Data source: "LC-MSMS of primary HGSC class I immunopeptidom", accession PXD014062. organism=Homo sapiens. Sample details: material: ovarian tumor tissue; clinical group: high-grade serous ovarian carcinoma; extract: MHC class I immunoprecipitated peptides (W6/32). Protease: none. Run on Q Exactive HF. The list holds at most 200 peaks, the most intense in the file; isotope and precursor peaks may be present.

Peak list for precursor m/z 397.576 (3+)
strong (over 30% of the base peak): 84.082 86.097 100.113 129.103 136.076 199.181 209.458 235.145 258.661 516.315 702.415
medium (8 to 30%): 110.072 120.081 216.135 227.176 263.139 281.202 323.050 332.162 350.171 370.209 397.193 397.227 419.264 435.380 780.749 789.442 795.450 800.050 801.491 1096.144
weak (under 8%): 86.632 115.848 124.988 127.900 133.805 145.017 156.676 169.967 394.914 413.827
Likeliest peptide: LIYVSVPGSKK
Confidence: 0.99
Modified residues: none; Molecular formula: C56H95N13O15; Monoisotopic mass: 1189.7071 Da; Explained intensity: 70%; Backbone bonds with an ion: 5 of 10; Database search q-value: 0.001; Neutral mass: 1189.706 Da
Peak identities: y4 at 419.264, y5 +P at 516.315, y5^2+ at 258.661, y7 +SV at 702.415, y8 +V at 801.491, b2 +LI at 227.176, y1-H2O at 129.103, a2 at 199.181, int. SK at 216.135, int. YV-CO at 235.145, int. YV at 263.139, int. YVS-H2O at 332.162, int. YVS at 350.171, int. PGSK at 370.209, K-NH3 immonium at 84.082, L/I immonium at 86.097, Y immonium at 136.076